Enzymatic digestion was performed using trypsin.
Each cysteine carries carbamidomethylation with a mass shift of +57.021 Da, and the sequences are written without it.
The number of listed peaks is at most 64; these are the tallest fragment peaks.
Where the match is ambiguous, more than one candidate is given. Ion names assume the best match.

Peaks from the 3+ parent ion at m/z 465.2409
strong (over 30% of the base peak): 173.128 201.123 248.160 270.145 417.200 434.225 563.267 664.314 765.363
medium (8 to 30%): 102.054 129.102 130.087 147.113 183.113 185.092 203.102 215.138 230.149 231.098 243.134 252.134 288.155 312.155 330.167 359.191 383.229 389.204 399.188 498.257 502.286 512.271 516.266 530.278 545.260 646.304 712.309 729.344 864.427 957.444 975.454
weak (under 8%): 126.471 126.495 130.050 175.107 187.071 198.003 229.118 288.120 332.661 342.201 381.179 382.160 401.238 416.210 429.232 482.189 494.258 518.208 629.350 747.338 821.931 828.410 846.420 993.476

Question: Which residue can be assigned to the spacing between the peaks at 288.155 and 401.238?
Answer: The residue matching the gap of 113.083 is leucine or isoleucine (L/I), residue mass 113.084.

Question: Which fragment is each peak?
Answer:
ion	m/z
y1 +K	147.113
y2 +T	248.160
y4 +GE	434.225
y5 +E	563.267
y6 +T	664.314
y6++	332.661
y7 +T	765.363
y8 +V	864.427
y9 +E	993.476
b2 +IS	201.123
b3 +S	288.155
b4 +L	401.238
b5 +E	530.278
b6 +V	629.350
y1-H2O	129.102
y1-NH3	130.087
y2-H2O	230.149
y3-H2O	359.191
y4-H2O	416.210
y4-NH3	417.200
y5-H2O	545.260
y6-H2O	646.304
y8-H2O	846.420
y9-H2O	975.454
b2-H2O	183.113
b3-H2O	270.145
b4-H2O	383.229
b5-H2O	512.271
a2	173.128
a5	502.286
int(TT-CO)	175.107
int(TT-H2O)	185.092
int(EG)	187.071
int(TT)	203.102
int(LE-CO)	215.138
int(EV)	229.118
int(TE)	231.098
int(LE)	243.134
int(TEG)	288.120
int(SLE-H2O)	312.155
int(SLE)	330.167
int(LEV)	342.201
int(SLEV)	429.232
Imm-E	102.054

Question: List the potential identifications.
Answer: ISSLEVTTEGETK
ID confidence: near certain, 99%

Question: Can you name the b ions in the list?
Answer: b2, b3, b4, b5 and b6.

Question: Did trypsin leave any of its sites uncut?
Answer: Missed sites: 0.

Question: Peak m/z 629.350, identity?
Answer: The peak at m/z 629.350 is the ion b6, which here means the first 6 residues (ISSLEV), charge 1+.